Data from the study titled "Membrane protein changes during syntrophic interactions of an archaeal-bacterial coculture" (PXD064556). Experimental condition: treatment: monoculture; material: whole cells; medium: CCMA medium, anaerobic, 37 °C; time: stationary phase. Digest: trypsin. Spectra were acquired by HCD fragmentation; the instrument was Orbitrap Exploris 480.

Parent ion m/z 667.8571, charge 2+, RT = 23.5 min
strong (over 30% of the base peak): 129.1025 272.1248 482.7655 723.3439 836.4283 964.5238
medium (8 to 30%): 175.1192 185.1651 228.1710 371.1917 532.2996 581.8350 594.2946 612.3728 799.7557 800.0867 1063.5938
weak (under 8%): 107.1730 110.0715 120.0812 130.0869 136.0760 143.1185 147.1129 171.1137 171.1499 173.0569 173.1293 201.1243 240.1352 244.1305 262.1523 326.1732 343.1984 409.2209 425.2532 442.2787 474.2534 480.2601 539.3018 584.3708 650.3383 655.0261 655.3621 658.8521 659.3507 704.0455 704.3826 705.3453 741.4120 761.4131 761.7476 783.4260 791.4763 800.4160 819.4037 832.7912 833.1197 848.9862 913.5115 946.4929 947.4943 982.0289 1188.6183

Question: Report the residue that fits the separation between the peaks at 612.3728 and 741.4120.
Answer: Measured gap 129.0392 versus residue mass 129.0426: a match to glutamate (E).

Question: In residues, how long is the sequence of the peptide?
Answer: Peptide length = 12 residues.

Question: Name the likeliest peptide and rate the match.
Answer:
1. GDVVKIENAFSR (confident)

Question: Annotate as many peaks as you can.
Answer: y7 (836.4283) | y8 (964.5238) | b3 (272.1248) | y6 (723.3439) | y8^2 (482.7655) | y9^2 (532.2996) | y9 (1063.5938) | b4 (371.1917) | b6 (612.3728) | VK internal (228.1710) | y10^2 (581.8350) | y1 (175.1192) | a4 (343.1984) | a3 (244.1305) | y8-NH3 (947.4943) | parent-NH3^2 (659.3507) | parent-H2O^2 (658.8521) | imm F (120.0812) | y3 (409.2209) | y4 (480.2601) | y8-NH3^2 (474.2534) | y2 (262.1523) | b2 (173.0569) | b7 (741.4120) | y7-NH3 (819.4037)

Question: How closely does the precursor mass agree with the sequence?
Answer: Since the calculated m/z is 667.8568, the error works out to +0.5 ppm.

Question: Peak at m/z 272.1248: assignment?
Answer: That peak, m/z 272.1248, is b3: the first 3 residues (GDV), charge 1+.

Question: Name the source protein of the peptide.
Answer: Replication protein A (rpa, Q6LYF9, Methanococcus maripaludis), residues 129 to 140.